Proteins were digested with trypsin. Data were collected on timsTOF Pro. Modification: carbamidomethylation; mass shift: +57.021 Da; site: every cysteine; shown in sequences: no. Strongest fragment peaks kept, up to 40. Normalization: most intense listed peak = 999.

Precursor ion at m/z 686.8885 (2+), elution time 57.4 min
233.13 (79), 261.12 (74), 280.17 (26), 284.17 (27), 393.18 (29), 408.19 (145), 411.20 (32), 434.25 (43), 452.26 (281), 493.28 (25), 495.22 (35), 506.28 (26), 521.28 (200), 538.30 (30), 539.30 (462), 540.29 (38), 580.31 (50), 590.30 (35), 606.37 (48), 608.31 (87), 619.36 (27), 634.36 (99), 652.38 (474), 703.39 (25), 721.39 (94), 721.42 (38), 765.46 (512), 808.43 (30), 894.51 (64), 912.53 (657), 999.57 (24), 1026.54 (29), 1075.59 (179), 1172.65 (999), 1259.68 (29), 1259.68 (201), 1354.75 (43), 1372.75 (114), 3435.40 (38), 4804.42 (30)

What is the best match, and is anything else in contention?
LSPYFLLSPAHK - secure, 99%

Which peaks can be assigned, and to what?
ion	m/z
y2 +HK	284.17
y4 +PA	452.26
y5 +S	539.30
y6 +L	652.38
y7 +L	765.46
y8 +F	912.53
y9 +Y	1075.59
y9++	538.30
y10 +P	1172.65
y11 +S	1259.68
b5	608.31
b6 +L	721.39
y4-H2O	434.25
b3-H2O	280.17
b5-H2O	590.30
b6-H2O	703.39
a5	580.31
internal PY-CO	233.13
internal PY	261.12
internal PYF	408.19
internal SPYF	495.22
internal PYFL	521.28
internal PYFLL	634.36

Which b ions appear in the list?
b5 and b6.

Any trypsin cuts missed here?
Missed cleavages: none.

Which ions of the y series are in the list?
y2, y4, y5, y6, y7, y8, y9, y10 and y11.